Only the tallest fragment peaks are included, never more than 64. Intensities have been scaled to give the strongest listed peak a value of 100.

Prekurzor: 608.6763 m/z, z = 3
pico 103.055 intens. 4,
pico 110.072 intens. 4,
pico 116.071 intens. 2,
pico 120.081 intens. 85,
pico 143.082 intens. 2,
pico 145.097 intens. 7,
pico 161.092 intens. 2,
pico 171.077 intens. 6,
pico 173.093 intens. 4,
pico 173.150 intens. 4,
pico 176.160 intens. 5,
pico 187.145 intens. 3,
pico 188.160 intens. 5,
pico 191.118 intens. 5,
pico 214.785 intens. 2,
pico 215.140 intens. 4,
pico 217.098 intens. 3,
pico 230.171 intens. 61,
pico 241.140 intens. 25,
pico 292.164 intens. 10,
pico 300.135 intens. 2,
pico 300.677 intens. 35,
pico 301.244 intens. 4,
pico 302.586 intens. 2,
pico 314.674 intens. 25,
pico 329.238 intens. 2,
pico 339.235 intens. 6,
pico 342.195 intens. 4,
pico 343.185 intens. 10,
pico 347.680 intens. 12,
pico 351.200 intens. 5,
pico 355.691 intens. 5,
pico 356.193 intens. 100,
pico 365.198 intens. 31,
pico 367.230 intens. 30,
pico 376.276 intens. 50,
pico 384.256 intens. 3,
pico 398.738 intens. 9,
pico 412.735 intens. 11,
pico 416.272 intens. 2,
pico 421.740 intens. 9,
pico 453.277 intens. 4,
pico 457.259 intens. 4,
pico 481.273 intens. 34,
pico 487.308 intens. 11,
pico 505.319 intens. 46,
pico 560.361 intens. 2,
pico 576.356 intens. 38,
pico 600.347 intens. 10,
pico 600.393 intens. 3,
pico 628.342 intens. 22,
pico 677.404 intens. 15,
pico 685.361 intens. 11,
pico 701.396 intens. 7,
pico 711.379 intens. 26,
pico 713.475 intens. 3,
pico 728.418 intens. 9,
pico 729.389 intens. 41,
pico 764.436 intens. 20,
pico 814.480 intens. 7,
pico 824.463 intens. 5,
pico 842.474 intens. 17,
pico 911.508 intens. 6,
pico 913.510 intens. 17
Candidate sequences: {"[TMT6plex]-HNFTLAFSTAEK[TMT6plex]": "secure"}
Elemental formula: C78[13C]8H132N18[15N]2O23
Calculated monoisotopic mass: 1822.9983 Da
Precursor mass error: +4.8 ppm
Matched intensity: 82%
Bond coverage: 11 of 11
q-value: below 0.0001
Protein match: Smoothelin-like protein 1 (Smtnl1, Q99LM3)
Residues: 402-413
Species: Mus musculus
Stretches of unproven order: none
Fragment matches: 356.19 -> b4-H2O 2+, 120.08 -> imm F, 230.17 -> intact tag, 376.28 -> y1, 505.32 -> y2, 729.39 -> b4, 576.36 -> y3, 481.27 -> b2, 365.20 -> b4 2+, 367.23 -> b1, 711.38 -> b4-H2O, 241.14 -> b2 2+, 314.67 -> b3 2+, 628.34 -> b3, 764.44 -> y5, 842.47 -> b5, 913.51 -> b6, 677.40 -> y4, 487.31 -> y2-H2O, 412.74 -> b5-H2O 2+, 600.35 -> a3, 421.74 -> b5 2+, 814.48 -> a5, 145.10 -> TA-CO internal, 701.40 -> a4, 911.51 -> y6, 339.24 -> a1, 824.46 -> b5-H2O, 457.26 -> b6 2+, 173.09 -> TA internal, 453.28 -> a2, 215.14 -> TL internal, 110.07 -> imm H, 187.15 -> TL-CO internal

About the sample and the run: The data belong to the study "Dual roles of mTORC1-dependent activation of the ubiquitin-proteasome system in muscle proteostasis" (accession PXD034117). This one is from Mus musculus. The sample: material: skeletal muscle. The peptides come from proteins digested with trypsin. The instrument was Q Exactive HF.